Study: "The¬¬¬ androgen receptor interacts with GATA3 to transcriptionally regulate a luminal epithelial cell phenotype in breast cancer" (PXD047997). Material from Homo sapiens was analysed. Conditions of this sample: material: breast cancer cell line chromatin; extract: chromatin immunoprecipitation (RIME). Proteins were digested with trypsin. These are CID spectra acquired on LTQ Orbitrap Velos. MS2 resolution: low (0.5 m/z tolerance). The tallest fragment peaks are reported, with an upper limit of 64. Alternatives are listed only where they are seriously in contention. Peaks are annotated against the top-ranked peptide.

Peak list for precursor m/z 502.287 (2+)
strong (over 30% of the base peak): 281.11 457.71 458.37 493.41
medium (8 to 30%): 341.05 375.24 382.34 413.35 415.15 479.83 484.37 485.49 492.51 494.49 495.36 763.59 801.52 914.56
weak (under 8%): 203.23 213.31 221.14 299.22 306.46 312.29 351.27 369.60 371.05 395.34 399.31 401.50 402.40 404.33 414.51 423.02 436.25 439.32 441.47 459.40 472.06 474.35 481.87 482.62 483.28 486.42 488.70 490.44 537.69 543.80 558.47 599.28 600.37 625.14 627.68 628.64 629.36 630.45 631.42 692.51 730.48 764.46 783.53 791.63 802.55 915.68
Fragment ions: 203.23 -> y2, 375.24 -> y4, 692.51 -> y7, 213.31 -> b2, 312.29 -> b3, 399.31 -> b4, 629.36 -> b6, 730.48 -> b7, 801.52 -> b8, 914.56 -> b9, 783.53 -> b8-18, 493.41 -> p-18(2+), 802.55 -> b8 13C, 915.68 -> b9 13C
Peptide: LVVSTQ(+0.98)TALA (prob. 95%)
Modified residues: deamidation on Q6
Calculated monoisotopic mass: 1002.5597 Da
Matched intensity: 21%
Bond coverage: 7 of 9
Protein: Albumin (ALB, P02769)
Position in protein: 598-607
Taxon: Bos taurus
Observed mass: 1002.559 Da
Residues the ladder does not order: L1-V2, T5-Q6